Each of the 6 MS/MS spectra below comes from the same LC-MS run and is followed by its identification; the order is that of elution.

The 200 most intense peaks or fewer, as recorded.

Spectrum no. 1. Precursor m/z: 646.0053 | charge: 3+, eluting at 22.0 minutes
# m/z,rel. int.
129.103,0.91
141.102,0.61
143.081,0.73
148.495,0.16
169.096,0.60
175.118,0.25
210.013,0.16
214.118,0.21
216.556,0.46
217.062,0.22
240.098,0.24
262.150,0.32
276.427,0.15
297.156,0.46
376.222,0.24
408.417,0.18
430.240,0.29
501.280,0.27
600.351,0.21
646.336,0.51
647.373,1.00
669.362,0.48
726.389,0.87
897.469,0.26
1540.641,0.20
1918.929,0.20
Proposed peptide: AAAPAQQQTQSKGPAAGPTR
Assignment confidence: 90%
Modified residues: none; Theoretical neutral mass: 1934.9922 Da; Mass error: +0.9 ppm
Fragment annotation: 726.389 y8+, 143.081 b2+, 669.362 y7+, 297.156 int(PAQ), 430.240 y4+, 501.280 y5+, 897.469 y18++, 175.118 y1+, 214.118 b3+

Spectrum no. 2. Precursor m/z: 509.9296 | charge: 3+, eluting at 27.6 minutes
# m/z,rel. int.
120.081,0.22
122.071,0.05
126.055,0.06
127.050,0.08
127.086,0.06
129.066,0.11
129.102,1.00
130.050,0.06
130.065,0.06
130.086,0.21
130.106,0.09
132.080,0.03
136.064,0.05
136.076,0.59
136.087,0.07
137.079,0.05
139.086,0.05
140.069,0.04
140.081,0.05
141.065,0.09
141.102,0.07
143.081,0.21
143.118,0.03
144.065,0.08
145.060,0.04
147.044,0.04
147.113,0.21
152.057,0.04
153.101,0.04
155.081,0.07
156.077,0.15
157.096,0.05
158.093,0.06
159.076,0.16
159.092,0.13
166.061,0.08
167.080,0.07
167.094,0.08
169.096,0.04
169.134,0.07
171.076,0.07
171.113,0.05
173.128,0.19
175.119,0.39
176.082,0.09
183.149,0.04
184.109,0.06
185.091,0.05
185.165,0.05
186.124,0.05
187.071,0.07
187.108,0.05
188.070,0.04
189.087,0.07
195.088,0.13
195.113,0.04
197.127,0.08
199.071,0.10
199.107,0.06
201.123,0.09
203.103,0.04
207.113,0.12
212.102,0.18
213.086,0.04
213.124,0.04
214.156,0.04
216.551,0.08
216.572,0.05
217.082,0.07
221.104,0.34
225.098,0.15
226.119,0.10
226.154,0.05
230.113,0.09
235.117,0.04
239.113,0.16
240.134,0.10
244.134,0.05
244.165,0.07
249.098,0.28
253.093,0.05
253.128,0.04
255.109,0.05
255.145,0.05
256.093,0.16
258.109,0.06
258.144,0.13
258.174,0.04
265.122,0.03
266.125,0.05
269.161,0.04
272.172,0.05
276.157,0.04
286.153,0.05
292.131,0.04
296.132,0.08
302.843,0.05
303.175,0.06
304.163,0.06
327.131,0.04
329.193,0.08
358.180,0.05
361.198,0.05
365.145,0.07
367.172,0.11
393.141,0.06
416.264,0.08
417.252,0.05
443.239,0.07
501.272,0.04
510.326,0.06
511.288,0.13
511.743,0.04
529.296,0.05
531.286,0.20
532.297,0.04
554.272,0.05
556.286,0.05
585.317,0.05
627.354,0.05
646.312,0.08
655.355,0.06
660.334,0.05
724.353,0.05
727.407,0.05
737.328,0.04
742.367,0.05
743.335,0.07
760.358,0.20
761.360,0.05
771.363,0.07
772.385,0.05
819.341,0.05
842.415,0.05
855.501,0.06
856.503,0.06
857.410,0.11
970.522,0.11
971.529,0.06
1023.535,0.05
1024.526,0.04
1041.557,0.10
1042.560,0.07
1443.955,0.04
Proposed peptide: AADTGAADAVRGPVEK
Assignment confidence: 90%
Modified residues: none; Theoretical neutral mass: 1526.7689 Da; Mass error: -1.3 ppm
Fragment annotation: 129.102 y1-H2O+, 143.081 b2+, 147.113 y1+, 130.086 y1-NH3+, 258.144 y2-H2O+, 970.522 y9+, 1041.557 y10+, 230.113 a3+, 1042.560 y10+ isotope, 855.501 y8+, 856.503 y8+ isotope, 971.529 y9+ isotope, 258.109 b3+, 529.296 y5+, 585.317 y12++, 1024.526 y10-NH3+, 276.157 y2+

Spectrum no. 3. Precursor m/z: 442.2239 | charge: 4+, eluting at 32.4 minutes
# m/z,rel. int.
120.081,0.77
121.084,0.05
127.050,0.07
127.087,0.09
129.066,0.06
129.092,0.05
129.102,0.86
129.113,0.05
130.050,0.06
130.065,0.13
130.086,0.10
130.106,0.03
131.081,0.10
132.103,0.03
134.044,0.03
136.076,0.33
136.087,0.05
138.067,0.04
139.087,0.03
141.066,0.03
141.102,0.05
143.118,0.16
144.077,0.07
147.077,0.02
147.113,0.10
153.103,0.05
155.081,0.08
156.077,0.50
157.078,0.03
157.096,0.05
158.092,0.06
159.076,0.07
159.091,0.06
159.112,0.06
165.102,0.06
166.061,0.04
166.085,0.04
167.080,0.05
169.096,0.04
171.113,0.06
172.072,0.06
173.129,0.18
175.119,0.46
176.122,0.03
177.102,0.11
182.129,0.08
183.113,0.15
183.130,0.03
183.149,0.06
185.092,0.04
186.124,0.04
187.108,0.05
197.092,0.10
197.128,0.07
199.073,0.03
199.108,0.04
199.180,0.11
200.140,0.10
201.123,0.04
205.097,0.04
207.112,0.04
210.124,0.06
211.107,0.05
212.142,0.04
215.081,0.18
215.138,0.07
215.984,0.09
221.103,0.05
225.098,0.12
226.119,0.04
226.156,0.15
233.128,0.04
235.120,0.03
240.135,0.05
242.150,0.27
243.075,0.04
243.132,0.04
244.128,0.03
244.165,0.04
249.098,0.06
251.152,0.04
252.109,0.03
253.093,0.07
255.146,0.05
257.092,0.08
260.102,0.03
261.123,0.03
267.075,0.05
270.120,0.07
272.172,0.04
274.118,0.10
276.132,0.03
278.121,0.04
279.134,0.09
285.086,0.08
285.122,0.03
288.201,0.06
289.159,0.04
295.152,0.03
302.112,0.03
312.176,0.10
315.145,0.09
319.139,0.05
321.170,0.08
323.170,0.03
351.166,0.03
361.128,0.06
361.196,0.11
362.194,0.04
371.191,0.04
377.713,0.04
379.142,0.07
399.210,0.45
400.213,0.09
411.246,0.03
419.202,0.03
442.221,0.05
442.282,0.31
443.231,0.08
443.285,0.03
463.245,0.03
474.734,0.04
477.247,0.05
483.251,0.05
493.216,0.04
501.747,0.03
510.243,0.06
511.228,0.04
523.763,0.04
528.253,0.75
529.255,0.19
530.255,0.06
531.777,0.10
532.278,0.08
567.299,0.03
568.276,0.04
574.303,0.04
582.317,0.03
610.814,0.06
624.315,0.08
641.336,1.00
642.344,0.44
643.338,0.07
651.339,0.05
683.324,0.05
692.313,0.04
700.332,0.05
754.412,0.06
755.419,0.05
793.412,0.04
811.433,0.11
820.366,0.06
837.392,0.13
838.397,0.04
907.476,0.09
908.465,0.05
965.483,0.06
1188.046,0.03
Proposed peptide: NGFQVGTPKGARGPENH
Assignment confidence: 99%
Modified residues: none; Theoretical neutral mass: 1764.8656 Da; Mass error: +0.5 ppm
Fragment annotation: 120.081 Imm-F, 528.253 b5-H2O+, 156.077 y1+, 529.255 b5-H2O+ isotope, 837.392 y8+, 531.777 y10++, 532.278 y10++ isotope, 270.120 y2+, 127.050 y2-NH3++, 253.093 y2-NH3+, 144.077 a2+, 965.483 y9+, 610.814 y12++, 820.366 y8-NH3+, 530.255 b5-H2O+ 2nd isotope, 172.072 b2+, 121.084 Imm-F isotope, 651.339 y13-H2O++, 483.251 y9++, 319.139 b3+, 442.221 precursor++++, 129.113 Imm-R, 474.734 y9-NH3++, 838.397 y8+ isotope, 692.313 y6-NH3+, 138.067 y1-H2O+, 302.112 b3-NH3+, 419.202 y8++, 252.109 y2-H2O+, 157.078 y1+ isotope

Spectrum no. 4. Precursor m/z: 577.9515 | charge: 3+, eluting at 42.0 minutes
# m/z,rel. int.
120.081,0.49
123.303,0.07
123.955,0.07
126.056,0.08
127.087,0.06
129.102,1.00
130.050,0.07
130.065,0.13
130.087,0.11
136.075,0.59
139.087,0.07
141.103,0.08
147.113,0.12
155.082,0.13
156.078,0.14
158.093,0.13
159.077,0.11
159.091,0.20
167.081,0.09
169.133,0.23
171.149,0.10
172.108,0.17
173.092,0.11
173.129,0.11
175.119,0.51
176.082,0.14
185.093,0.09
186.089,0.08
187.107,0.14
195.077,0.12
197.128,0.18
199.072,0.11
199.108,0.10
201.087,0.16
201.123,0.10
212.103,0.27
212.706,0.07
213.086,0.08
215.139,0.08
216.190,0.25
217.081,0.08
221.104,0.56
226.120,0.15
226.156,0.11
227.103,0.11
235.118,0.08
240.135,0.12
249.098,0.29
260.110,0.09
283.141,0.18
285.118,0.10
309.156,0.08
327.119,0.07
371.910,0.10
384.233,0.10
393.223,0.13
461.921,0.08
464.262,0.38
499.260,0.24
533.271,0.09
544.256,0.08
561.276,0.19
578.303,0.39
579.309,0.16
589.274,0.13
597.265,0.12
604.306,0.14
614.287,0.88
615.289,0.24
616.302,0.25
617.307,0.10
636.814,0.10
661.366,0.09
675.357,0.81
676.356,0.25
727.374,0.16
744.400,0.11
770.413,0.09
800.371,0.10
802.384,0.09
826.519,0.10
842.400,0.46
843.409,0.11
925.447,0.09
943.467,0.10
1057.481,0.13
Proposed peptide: RVQDDIDTNPNAAFR
Assignment confidence: 99%
Modified residues: none; Theoretical neutral mass: 1730.8336 Da; Mass error: -0.5 ppm
Fragment annotation: 614.287 b5+, 675.357 y6+, 175.119 y1+, 120.081 b2-NH3++, 842.400 b7+, 464.262 y4+, 676.356 y6+ isotope, 615.289 b5+ isotope, 499.260 b4+, 561.276 y5-NH3+, 283.141 int(PNA), 727.374 b6+, 158.093 y1-NH3+, 1057.481 b9+, 393.223 y3+, 597.265 b5-NH3+, 843.409 b7+ isotope, 384.233 b3+, 925.447 b8-H2O+

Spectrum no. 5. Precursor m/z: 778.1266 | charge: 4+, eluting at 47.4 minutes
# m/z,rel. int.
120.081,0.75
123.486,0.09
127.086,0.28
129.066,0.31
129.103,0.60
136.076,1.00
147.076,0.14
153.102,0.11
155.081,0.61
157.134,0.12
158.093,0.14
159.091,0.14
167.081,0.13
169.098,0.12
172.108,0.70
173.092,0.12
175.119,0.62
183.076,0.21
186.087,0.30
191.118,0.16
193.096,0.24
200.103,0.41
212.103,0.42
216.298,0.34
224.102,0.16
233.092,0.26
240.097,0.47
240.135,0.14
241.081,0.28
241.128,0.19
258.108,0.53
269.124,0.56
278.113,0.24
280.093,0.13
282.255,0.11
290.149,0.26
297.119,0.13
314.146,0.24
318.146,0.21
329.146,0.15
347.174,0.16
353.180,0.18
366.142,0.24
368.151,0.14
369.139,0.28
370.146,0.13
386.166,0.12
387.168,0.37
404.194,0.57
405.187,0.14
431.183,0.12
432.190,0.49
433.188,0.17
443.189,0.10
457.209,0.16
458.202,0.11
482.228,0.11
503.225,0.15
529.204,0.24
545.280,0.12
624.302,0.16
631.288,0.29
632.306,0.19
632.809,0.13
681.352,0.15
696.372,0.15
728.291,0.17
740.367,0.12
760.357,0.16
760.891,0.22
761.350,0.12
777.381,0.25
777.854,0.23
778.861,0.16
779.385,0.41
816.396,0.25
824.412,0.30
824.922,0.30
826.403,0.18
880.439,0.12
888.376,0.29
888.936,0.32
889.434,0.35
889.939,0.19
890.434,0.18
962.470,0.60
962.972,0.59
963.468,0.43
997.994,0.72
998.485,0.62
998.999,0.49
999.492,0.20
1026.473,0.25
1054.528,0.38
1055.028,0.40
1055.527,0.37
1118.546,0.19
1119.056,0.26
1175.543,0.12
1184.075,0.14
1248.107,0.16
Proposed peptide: GGPGYNAQEQLAFEQQKYEQQQQQRR
Assignment confidence: 90%
Modified residues: none; Theoretical neutral mass: 3108.4762 Da; Mass error: +0.4 ppm
Fragment annotation: 136.076 Imm-Y, 120.081 Imm-F, 997.994 y15++, 175.119 y1+, 962.470 y14++, 962.972 y14++ isotope, 404.194 a5+, 269.124 b4+, 432.190 b5+, 963.468 y14++ 2nd isotope, 212.103 b3+, 1055.028 y16++ isotope, 1054.528 y16++, 1055.527 y16++ 2nd isotope, 889.434 y13++ isotope, 888.936 y13++, 824.922 y12++ isotope, 824.412 y12++, 1119.056 y17++ isotope, 529.204 b6-NH3+, 314.146 int(NAQ), 318.146 int(PGY), 889.939 y13++ 2nd isotope, 241.128 a4+, 1118.546 y17++, 632.306 y9++, 890.434 y13++ 3rd isotope, 728.291 b8-NH3+, 503.225 int(PGYNA), 329.146 int(AQE), 696.372 y10++, 158.093 y1-NH3+, 632.809 y9++ isotope, 386.166 int(QEQ), 880.439 y13-NH3++, 443.189 int(NAQE)

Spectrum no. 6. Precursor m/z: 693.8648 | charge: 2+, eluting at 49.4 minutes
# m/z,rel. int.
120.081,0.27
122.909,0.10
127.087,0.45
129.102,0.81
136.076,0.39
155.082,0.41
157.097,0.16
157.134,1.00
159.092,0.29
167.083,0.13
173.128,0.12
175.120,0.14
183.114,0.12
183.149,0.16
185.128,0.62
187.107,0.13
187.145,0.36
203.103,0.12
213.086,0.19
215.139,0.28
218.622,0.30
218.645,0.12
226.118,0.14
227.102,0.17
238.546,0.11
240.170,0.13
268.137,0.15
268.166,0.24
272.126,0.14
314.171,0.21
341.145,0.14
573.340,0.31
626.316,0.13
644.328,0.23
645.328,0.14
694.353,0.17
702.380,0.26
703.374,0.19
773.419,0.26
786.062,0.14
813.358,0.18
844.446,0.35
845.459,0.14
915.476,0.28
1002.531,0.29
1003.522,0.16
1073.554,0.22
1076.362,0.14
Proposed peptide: AIEASAAAGRDELI
Assignment confidence: 99%
Modified residues: none; Theoretical neutral mass: 1385.7151 Da; Mass error: -0.0 ppm
Fragment annotation: 157.134 a2+, 185.128 b2+, 844.446 y8+, 1002.531 y10+, 915.476 y9+, 773.419 y7+, 702.380 y6+, 1073.554 y11+, 314.171 b3+

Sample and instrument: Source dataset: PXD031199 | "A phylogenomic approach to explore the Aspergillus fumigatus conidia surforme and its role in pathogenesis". Sample details: material: conidial surface peptides (trypsin shaving); medium: potato dextrose agar. Cleavage enzyme: trypsin. The instrument in this experiment was Q Exactive HF.